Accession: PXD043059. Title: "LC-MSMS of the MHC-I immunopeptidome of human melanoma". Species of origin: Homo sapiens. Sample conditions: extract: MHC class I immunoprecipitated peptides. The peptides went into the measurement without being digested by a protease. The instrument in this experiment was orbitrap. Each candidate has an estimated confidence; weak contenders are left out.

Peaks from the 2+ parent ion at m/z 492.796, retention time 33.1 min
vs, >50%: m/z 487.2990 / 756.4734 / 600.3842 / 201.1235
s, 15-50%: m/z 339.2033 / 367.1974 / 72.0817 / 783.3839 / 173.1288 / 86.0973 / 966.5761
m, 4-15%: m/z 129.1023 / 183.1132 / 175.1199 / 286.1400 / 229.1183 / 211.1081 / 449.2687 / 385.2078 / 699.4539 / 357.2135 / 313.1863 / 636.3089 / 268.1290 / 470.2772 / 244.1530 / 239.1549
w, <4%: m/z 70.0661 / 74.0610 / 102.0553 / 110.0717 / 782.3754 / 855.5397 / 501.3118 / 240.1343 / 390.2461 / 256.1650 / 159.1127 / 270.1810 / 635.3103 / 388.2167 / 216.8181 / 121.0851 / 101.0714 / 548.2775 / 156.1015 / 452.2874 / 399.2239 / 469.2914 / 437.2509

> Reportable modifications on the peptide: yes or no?
No.

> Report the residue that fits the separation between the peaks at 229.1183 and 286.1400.
The peaks are 57.0217 apart, matching glycine (G) with residue mass 57.0215.

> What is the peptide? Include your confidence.
EVGVIPSKR 0.99

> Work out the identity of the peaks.
175.1199 [y1] | 390.2461 [y3] | 487.2990 [y4] | 244.1530 [y4++] | 600.3842 [y5] | 699.4539 [y6] | 756.4734 [y7] | 855.5397 [y8] | 229.1183 [b2] | 286.1400 [b3] | 385.2078 [b4] | 469.2914 [y4-H2O] | 470.2772 [y4-NH3] | 211.1081 [b2-H2O] | 268.1290 [b3-H2O] | 367.1974 [b4-H2O] | 102.0553 [a1] | 201.1235 [a2] | 357.2135 [a4] | 256.1650 [VGV internal] | 270.1810 [GVI internal] | 313.1863 [PSK internal] | 70.0661 [immonium P] | 72.0817 [immonium V] | 86.0973 [immonium L/I]

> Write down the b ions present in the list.
b2, b3 and b4.

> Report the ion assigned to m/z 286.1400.
The ion b3 gives the peak at m/z 286.1400; it corresponds to the first 3 residues (EVG), charge 1+.

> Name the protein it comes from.
Disks large homolog 1 (DLG1, Q12959), residues 637 to 645.